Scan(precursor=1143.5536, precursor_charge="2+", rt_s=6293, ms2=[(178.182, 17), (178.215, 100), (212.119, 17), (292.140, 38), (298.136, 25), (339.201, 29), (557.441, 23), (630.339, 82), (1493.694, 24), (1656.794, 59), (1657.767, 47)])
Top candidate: PGHPLQPDFFLDEYPEAVSK
How sure: 60%
Not ruled out: none
Neutral mass: 2285.093 Da
Interpreted peaks:
b3 292.140
b6 630.339
b13 1493.694
b14 1656.794
internal PLQ 339.201

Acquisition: The sample originates from Homo sapiens. Experimental condition: material: retinal pigment epithelium, organelle-enriched fraction; clinical group: early AMD (Minnesota Grading System stage 2). The digesting enzyme was trypsin. Data acquired on Orbitrap Fusion Lumos.